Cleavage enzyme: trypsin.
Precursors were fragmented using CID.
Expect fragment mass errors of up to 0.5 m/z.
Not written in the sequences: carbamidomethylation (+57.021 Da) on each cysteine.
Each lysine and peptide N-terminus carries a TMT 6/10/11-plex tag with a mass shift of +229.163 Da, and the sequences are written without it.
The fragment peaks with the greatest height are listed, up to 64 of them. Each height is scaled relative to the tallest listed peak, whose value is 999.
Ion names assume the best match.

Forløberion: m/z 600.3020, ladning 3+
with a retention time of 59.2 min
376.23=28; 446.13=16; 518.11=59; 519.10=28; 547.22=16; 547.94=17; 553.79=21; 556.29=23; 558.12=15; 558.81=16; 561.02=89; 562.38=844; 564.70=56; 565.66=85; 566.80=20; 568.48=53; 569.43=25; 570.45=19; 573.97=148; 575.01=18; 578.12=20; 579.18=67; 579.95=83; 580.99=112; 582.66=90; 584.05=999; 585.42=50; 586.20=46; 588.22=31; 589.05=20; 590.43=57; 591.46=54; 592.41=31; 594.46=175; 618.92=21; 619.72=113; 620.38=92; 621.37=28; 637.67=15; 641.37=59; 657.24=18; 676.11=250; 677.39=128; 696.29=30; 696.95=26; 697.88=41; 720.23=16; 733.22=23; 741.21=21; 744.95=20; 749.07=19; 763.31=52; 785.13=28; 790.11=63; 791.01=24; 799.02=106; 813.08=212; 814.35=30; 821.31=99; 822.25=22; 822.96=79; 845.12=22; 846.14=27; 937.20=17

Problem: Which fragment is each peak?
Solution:
518.11 y4+
561.02 b3+
562.38 y10++
594.46 parent-H2O+++
619.72 y11++
676.11 b4+
677.39 y12++
733.22 b5+
763.31 b12++
790.11 b6+
791.01 b6+ M+1
813.08 b13++

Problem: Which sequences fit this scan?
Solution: SEDDGGFSTRPFVR
Reliability: 0.99
Could also be: none

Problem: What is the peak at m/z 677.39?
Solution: The m/z 677.39 peak is y12++, meaning the last 12 residues (DDGGFSTRPFVR), charge 2+.

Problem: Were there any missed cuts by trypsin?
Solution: Count: 0.

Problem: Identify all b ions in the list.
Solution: b3, b4, b5, b6, b12 and b13.